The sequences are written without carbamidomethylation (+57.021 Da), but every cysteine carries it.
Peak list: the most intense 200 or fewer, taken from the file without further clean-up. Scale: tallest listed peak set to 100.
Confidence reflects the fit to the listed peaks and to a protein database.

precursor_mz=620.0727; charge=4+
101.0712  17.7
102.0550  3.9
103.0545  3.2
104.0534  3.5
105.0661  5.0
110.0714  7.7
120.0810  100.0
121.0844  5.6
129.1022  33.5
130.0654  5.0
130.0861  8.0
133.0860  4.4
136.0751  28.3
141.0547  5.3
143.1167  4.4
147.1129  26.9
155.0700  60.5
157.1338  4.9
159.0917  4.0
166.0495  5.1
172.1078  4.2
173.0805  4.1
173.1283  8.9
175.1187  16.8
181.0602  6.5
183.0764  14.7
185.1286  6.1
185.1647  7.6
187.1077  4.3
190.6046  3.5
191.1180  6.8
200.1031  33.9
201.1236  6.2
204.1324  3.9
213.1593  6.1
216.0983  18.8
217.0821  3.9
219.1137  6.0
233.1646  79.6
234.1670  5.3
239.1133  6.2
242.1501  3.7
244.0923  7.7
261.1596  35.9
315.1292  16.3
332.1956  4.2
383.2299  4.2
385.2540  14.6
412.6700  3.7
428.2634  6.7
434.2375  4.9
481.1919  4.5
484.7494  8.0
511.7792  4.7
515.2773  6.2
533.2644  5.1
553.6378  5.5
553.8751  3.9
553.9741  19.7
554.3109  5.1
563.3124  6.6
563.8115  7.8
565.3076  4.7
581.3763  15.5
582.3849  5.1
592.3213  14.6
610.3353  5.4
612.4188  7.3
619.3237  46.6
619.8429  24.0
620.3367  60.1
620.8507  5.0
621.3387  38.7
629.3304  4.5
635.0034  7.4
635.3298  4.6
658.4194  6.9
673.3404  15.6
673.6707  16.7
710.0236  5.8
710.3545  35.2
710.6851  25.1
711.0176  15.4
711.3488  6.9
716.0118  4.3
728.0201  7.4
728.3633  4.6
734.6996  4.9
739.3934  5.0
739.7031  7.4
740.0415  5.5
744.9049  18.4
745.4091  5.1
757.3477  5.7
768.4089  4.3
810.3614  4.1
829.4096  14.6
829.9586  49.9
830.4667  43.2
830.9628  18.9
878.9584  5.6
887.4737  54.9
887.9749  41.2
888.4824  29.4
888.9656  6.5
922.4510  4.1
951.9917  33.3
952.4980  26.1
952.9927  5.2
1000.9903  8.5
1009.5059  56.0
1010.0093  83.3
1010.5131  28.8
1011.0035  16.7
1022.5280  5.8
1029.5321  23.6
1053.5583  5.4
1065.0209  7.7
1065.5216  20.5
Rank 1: IFAQDEN(+0.98)GINRPVCSYVKPLR
Assignment confidence: almost certain, 99%
Formula: C109H173N31O33S
Calculated monoisotopic mass: 2476.2533 Da
Intensity explained: 55%
Protein match: Centrosomal protein of 76 kDa (CEP76, Q8TAP6)
Residues: 308-328
Measured neutral mass: 2476.262 Da
Stretches of unproven order: I1-F2, G8-I9, N10-V13, C14-Y16, V17-K18, P19-L20
Ions assigned: immonium Q = 101.07; immonium E = 102.06; immonium F = 120.08; immonium F 13C = 121.08; immonium Y = 136.08; int. AQ-CO = 172.11; y1 = 175.12; int. FA-CO = 191.12; int. AQ = 200.10; int. QD-CO = 216.10; int. FA = 219.11; a2 = 233.16; a2 13C = 234.17; int. QD = 244.09; b2 = 261.16; int. AQD = 315.13; b3 = 332.20; y3 = 385.25; y8++ = 511.78; y14+++ = 553.64; y5 = 612.42; y16+++ = 635.00; y17+++ = 673.34; y17+++ 13C = 673.67; b13++ = 728.36; y19+++ = 739.70; y19+++ 13C = 740.04; y12++ = 744.90; y12++ 13C = 745.41; y14++ = 829.96; y14++ 13C = 830.47; y14++ 13C2 = 830.96; y15-NH3++ = 878.96; y15++ = 887.47; y15++ 13C = 887.97; y15++ 13C2 = 888.48; y16++ = 951.99; y16++ 13C = 952.50; y16++ 13C2 = 952.99; y17-NH3++ = 1000.99; y17++ = 1009.51; y17++ 13C = 1010.01; y17++ 13C2 = 1010.51; y8 = 1022.53; y18-NH3++ = 1065.02

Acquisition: Sample source (organism): Homo sapiens. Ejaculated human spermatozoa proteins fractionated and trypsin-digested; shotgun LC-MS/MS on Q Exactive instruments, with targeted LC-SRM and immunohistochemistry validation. Sample details: material: ejaculated spermatozoa. Protease: trypsin. Fragmentation = HCD.